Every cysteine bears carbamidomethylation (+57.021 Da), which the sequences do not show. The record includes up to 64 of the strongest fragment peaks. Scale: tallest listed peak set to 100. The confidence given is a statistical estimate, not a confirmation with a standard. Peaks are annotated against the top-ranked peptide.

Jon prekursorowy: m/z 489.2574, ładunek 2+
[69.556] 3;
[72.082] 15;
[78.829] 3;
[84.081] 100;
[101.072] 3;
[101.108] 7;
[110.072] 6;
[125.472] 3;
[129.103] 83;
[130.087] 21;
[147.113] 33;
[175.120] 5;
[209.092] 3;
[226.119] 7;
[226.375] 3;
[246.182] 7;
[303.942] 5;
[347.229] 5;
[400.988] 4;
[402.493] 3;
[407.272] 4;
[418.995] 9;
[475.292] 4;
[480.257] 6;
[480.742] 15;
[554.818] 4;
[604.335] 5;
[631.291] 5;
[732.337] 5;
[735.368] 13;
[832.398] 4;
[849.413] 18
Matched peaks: y1 = 147.113; y2 = 246.182; y3 = 347.229; y4 = 475.292; y5 = 604.335; y6 = 735.368; y7 = 849.413; b5 = 631.291; b6 = 732.337; y1-18 = 129.103; y1-17 = 130.087; y7-17 = 832.398; b2-17 = 226.119; a1 = 101.108; parent-18^2+ = 480.257; parent-17^2+ = 480.742; imm(V) = 72.082; imm(K-17) = 84.081; imm(Q) = 101.072
First choice: KNMEQTVK (prob. 0.99)
Theoretical neutral mass: 976.5012 Da
Intensity explained: 87%
Cleavages seen: 7 of 7
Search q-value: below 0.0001
Observed mass: 976.500 Da
Order taken from the database: none

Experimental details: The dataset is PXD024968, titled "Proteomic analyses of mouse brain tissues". The sample analysed here came from Mus musculus. Enzyme used for proteolysis: trypsin. The measurements used Q Exactive HF as the mass spectrometer and HCD for fragmentation.